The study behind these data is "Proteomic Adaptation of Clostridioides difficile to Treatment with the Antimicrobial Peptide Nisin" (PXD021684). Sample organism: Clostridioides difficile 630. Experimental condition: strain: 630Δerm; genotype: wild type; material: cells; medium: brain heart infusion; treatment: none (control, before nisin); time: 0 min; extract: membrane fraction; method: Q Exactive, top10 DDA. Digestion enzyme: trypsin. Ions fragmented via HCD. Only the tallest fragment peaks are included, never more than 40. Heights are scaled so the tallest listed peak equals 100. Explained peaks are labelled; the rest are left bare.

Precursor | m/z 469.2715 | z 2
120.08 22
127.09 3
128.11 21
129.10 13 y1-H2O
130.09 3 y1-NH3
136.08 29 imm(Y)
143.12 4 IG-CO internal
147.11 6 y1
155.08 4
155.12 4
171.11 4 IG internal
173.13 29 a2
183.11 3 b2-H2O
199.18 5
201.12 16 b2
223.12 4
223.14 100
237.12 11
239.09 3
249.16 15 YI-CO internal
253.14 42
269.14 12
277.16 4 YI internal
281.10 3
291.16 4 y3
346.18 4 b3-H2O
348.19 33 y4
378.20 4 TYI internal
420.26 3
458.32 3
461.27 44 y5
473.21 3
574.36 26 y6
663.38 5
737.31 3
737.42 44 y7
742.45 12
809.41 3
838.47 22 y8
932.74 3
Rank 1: VTYIIGGSK [firm, 99%]
PTMs: none | Share of listed intensity explained: 54% | Backbone bonds with an ion: 7 of 8 | Organism: Clostridioides difficile | Observed mass: 936.528 Da